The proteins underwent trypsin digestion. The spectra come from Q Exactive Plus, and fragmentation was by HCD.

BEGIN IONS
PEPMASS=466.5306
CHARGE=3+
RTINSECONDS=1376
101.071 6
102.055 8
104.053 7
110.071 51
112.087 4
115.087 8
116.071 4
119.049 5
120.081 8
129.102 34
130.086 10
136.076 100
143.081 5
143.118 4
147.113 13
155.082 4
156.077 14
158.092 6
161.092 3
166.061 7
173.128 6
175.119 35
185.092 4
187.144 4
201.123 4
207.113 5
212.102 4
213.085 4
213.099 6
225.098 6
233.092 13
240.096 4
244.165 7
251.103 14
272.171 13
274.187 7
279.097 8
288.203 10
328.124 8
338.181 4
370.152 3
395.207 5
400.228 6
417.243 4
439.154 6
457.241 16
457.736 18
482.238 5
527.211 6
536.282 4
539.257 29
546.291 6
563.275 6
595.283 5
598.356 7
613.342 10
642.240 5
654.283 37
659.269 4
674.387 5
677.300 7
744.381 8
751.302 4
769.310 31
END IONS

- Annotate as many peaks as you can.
  156.077 -> y1; 213.099 -> y2; 328.124 -> y3; 527.211 -> y5; 642.240 -> y6; 370.152 -> y7++; 201.123 -> b2; 338.181 -> b3; 659.269 -> b6; 439.154 -> y4-NH3; 595.283 -> b6-CH4SO; 173.128 -> a2; 101.071 -> immonium Q; 104.053 -> immonium M; 110.071 -> immonium H

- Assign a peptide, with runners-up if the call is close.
  LSHSM[+15.9949]SPDAQDGH (high, 99%)

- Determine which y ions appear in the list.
  y1, y2, y3, y5, y6 and y7.

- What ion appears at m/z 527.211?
  The signal at m/z 527.211 corresponds to y5, namely the last 5 residues (AQDGH), charge 1+.